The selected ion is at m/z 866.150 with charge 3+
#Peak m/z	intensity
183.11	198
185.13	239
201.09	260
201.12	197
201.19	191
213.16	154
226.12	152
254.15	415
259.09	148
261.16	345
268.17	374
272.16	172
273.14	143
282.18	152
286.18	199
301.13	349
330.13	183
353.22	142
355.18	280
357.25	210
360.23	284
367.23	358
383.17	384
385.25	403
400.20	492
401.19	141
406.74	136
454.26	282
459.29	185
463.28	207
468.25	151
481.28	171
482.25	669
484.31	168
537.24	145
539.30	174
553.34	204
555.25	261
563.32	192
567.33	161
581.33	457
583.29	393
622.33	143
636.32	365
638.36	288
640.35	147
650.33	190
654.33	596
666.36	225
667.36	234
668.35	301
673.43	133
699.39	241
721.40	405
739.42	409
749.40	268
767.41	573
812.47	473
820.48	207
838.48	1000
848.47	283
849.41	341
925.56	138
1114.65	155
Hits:
1. M(+15.99)GK(+57.02)PLVIIAEEVEGEALATLVVNK | less likely, 20%
2. (+57.02)-M(+15.99)GKPLVIIAEEVEGEALATLVVNK | less likely, 15%
Neutral mass: 2595.428 Da
Assignments (best match):
ion	m/z
y(2)	261.16
y(3)	360.23
y(4)	459.29
y(6)	673.43
y(11)	1114.65
b(6)	699.39
b(7)	812.47
b(7)^2	406.74
b(8)	925.56
b(8)^2	463.28
b(10)^2	563.32
b(5)-NH3	583.29

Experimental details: The sample originates from Nitrospira moscoviensis. Experimental condition: strain: M-1; genome: NZ_CP011801.1; material: cells; medium: NOB mineral salts medium with nitrite; setting: membrane bioreactor, steady state; extract: membrane protein fraction (DDM solubilised). For digestion, trypsin was used. The mass spectrometer was Q Exactive.